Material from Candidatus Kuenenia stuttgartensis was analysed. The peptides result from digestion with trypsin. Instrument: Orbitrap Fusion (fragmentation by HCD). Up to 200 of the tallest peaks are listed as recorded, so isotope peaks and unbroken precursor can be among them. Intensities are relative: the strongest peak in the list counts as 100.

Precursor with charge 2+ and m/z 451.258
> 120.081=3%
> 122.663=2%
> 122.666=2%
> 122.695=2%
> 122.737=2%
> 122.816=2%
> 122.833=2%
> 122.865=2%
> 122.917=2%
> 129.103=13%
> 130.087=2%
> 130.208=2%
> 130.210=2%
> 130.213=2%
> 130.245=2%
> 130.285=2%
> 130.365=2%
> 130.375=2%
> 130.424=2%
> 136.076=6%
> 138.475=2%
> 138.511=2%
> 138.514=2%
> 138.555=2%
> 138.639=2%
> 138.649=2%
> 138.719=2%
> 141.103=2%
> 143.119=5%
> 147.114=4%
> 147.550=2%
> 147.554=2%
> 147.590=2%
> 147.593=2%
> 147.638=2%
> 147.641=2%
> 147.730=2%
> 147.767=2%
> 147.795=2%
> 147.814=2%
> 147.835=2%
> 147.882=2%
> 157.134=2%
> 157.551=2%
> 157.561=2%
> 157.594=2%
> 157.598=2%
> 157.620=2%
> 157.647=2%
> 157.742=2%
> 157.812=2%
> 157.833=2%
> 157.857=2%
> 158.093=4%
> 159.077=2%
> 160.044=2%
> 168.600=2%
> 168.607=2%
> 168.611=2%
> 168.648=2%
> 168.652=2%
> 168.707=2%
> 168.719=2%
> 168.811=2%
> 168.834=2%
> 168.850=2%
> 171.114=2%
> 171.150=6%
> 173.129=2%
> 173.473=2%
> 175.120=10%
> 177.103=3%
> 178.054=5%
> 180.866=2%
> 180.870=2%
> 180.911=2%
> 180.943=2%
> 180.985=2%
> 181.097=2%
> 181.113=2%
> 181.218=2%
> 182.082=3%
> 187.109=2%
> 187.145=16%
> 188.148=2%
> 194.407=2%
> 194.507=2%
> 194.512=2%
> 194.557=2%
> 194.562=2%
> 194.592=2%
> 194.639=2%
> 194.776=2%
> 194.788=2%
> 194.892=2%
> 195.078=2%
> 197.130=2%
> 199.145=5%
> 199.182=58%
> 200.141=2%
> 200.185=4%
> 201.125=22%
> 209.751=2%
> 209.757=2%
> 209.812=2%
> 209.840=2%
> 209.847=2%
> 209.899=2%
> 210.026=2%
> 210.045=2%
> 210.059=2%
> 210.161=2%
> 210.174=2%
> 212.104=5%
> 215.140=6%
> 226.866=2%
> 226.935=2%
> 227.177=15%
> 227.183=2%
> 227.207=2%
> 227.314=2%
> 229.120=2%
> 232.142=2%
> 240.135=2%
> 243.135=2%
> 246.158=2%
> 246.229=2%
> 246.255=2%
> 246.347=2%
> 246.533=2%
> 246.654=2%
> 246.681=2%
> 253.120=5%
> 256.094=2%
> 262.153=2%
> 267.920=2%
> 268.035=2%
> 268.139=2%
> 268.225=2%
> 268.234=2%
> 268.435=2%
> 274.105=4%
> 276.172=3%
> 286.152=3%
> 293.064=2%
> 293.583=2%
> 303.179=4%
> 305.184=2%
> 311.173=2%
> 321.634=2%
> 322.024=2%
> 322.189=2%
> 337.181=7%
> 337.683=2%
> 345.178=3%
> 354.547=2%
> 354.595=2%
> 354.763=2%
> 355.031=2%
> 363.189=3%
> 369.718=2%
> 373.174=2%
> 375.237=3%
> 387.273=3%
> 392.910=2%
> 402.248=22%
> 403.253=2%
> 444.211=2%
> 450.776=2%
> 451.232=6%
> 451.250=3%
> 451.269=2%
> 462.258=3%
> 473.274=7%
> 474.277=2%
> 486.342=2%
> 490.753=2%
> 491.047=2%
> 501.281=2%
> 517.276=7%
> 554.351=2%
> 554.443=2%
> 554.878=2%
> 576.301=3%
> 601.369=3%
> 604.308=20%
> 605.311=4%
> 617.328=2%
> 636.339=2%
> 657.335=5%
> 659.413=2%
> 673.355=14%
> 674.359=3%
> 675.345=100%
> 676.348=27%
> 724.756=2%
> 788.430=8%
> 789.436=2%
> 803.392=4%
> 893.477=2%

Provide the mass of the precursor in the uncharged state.
Result 900.501 Da; calc: (m/z − 1.00728) × 2.

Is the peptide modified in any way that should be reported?
No modification to report.

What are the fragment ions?
internal VA-CO (143.119), y1-NH3 (158.093), internal AS (159.077), internal VA (171.114), y1 (175.120), a2 (199.182), a2 isotope (200.185), b2 (227.177), y2 (232.142), internal ASD-H2O (256.094), internal ASD (274.105), y3-NH3 (286.152), y3 (303.179), internal ASDV (373.174), y4 (402.248), y4 isotope (403.253), y5 (517.276), y6 (604.308), y6 isotope (605.311), y7-H2O (657.335), y7 (675.345), y7 isotope (676.348), y8 (788.430), y8 isotope (789.436)

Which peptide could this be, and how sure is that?
LIASDVAGR
Est. probability: 99%

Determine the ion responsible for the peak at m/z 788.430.
The peak at m/z 788.430 comes from y8, that is, the last 8 residues (IASDVAGR), charge 1+.